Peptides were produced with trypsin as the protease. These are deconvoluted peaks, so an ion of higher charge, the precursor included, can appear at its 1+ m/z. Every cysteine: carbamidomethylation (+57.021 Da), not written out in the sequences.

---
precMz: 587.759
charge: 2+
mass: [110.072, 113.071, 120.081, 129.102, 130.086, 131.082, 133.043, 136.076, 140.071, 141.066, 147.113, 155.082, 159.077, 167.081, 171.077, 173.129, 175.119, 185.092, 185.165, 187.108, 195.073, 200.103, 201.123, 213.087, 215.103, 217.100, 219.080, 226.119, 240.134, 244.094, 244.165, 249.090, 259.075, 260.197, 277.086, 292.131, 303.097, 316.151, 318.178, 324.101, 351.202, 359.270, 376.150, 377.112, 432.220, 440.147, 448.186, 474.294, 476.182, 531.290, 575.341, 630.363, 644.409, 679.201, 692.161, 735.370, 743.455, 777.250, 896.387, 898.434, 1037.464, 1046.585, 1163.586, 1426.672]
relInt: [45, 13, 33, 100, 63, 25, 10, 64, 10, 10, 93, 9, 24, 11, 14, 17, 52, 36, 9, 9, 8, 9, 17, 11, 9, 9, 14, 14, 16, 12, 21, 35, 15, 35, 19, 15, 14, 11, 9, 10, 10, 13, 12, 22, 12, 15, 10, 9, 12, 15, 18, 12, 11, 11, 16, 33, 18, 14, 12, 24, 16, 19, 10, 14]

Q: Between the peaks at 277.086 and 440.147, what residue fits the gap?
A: The spacing comes out at 163.061. That corresponds to tyrosine (Y), residue mass 163.063.

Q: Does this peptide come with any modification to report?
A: Affirmative: oxidation on M1.

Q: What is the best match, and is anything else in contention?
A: M(ox)EYCTDVLK
Probability correct: 99%
Runners-up: -

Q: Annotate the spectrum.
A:
129.102,y1-H2O
130.086,y1-NH3
133.043,Imm-C(cam)
136.076,Imm-Y
147.113,y1
213.087,b2-CH4SO
249.090,a2
259.075,b2-H2O
260.197,y2
277.086,b2
316.151,internal-TDV
359.270,y3
376.150,b3-CH4SO
377.112,internal-CTD
440.147,b3
474.294,y4
476.182,internal-CTDV
575.341,y5
735.370,y6
898.434,y7

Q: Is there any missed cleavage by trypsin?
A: Zero.

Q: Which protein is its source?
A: SFRICE_024302 (SFRICE_024302, A0A2H1WP45, Spodoptera frugiperda), residues 1466 to 1474; it is shared, with other genes numbering 2.

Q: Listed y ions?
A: y1, y2, y3, y4, y5, y6 and y7.